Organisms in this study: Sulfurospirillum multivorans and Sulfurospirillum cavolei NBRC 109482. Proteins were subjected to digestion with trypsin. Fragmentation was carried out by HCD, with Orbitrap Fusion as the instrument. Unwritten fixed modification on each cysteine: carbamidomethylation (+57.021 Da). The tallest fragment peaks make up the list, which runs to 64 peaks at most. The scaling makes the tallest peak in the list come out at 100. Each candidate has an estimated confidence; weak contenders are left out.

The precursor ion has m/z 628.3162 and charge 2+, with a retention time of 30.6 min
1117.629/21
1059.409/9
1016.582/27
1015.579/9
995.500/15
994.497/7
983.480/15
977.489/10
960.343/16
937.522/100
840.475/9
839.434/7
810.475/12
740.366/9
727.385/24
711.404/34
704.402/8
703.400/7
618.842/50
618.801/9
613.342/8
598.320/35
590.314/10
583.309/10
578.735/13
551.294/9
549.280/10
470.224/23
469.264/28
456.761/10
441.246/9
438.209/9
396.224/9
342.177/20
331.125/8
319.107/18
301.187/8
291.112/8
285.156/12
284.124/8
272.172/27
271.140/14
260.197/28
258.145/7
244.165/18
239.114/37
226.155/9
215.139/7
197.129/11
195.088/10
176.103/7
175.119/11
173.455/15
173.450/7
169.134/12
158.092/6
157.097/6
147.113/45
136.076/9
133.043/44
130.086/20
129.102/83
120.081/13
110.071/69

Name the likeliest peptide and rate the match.
TGCPLNNNIPR
Confidence in the match: confident

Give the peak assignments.
937.522: y8
133.043: immonium C(cam)
469.264: y8^2+
272.172: y2
727.385: y6
342.177: internal LNN
319.107: b3
175.119: y1
549.280: y9^2+
840.475: y7
613.342: y5
291.112: a3
158.092: y1-17